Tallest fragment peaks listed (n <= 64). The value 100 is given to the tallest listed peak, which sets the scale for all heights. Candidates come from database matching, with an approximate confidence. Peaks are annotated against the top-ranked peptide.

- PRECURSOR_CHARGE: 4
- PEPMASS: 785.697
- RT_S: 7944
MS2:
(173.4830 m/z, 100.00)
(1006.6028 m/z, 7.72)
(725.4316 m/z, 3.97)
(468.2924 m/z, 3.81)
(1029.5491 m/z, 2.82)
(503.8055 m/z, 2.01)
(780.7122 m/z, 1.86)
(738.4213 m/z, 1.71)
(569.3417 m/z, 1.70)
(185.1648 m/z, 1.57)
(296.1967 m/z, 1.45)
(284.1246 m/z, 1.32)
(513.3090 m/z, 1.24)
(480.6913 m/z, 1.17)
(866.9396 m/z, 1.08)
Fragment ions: y4 (468.2924), y5 +T (569.3417), y7 +GV (725.4316), y10 +PAL (1006.6028), y10(2+) (503.8055), y15(2+) (738.4213), b6 (513.3090), a2 (185.1648)
Plausible peptides: {"IVGGSVPLEASVLVTIEPADSVPALGVTPPVR": "tentative"}
Measured neutral mass: 3138.759 Da

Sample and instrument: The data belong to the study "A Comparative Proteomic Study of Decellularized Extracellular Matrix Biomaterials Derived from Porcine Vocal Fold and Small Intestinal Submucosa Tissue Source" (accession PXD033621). The biological source of the sample is Sus scrofa. Sample conditions: material: vocal fold; treatment: decellularized. Protease: trypsin. Which instrument? Orbitrap Fusion.